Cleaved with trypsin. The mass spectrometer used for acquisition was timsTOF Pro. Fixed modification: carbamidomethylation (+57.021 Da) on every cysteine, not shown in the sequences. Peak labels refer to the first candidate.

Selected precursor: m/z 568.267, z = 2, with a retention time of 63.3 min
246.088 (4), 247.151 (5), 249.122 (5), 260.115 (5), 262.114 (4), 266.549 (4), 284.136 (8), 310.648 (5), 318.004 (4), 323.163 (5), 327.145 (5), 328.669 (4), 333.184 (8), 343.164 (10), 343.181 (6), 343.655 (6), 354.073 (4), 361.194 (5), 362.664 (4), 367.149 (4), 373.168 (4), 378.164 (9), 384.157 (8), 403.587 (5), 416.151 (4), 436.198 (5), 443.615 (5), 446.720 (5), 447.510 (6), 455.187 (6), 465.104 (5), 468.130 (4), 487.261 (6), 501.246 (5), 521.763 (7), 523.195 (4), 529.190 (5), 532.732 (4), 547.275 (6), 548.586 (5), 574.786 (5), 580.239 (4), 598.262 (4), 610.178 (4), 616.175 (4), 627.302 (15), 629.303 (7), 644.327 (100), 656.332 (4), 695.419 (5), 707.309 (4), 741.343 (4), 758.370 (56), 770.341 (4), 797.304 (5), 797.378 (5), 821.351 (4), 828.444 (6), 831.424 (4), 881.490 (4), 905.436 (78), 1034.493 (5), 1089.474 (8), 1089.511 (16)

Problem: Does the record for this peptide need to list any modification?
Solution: Modifications to report: none.

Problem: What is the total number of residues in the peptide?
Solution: 8 amino acid residues.

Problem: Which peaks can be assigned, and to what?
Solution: 284.136 internal PW, 361.194 y2+, 378.164 b3+, 547.275 y3+, 627.302 y4-NH3+, 644.327 y4+, 741.343 y5-NH3+, 758.370 y5+, 905.436 y6+

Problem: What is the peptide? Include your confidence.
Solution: TEFNPWWR (almost certain)

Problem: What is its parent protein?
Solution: Fucolectin tachylectin-4 pentraxin-1 domain-containing protein (LOC122145546, A0A8C1QXE1, Cyprinus carpio), residues 94 to 101; the same sequence is also encoded elsewhere (other genes: 13).

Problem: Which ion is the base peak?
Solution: m/z 644.327 is labelled y4+, which refers to the last 4 residues (PWWR), charge 1+.

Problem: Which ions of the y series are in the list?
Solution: y2, y3, y4, y5 and y6.